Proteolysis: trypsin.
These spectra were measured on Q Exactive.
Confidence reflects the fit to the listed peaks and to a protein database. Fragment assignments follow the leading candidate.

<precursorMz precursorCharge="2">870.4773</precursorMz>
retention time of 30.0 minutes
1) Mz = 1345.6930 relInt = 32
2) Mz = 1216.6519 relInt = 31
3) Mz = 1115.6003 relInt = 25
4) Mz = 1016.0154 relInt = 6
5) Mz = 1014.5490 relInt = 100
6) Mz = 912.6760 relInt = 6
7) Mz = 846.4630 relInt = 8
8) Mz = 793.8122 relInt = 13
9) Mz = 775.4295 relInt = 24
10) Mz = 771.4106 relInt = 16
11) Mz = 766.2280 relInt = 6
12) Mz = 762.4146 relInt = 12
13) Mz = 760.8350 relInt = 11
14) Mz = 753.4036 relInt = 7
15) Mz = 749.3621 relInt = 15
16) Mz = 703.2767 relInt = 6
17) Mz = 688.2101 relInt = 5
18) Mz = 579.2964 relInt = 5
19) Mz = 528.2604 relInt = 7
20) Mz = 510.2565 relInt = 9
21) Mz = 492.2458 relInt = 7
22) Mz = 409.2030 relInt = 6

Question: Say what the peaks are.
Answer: [(579.2964, "y5"), (775.4295, "y7 +PV"), (846.4630, "y8 +A"), (1014.5490, "y10 +PA"), (1115.6003, "y11 +T"), (1216.6519, "y12 +T"), (1345.6930, "y13 +E"), (771.4106, "y15^2 +PV"), (762.4146, "y15-18^2")]

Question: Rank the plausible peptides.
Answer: VVPVETTPAAPVTTETK
How sure: very high, 99%
Alternative assignments: none

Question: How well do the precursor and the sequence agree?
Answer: +2.7 ppm, based on a calculated m/z of 870.4749.

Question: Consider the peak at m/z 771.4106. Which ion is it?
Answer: m/z 771.4106 is assigned as y15^2, that is, the last 15 residues (PVETTPAAPVTTETK), charge 2+.